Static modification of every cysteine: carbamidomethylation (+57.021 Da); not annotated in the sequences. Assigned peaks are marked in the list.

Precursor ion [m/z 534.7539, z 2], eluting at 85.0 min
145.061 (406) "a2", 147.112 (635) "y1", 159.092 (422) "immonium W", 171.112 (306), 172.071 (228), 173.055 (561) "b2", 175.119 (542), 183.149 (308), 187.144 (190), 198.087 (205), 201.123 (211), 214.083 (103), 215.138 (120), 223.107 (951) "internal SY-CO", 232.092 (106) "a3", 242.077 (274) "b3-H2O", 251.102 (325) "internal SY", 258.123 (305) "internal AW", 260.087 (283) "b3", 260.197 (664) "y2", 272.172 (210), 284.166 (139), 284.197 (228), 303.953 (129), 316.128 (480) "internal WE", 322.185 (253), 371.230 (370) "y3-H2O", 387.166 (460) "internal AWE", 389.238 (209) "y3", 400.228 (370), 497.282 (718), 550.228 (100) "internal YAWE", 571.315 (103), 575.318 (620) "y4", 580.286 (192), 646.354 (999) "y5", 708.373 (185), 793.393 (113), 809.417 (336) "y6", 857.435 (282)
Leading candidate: DGSYAWEIK
Probability: 0.99
Modified residues: none | Elemental formula: C49H69N11O16 | Explained intensity: 62% | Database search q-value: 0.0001 | Source protein: LRP chaperone MESD (MESD, Q14696) | Protein positions: 163-171 | Organism: Homo sapiens | Order not fixed by the main ion series: D1-G2

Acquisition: The sample derives from Homo sapiens. Sample details: material: primary meningeal cells; extract: tryptic digest, total proteome. Cleavage enzyme: trypsin. Analysis was carried out on Q Exactive HF.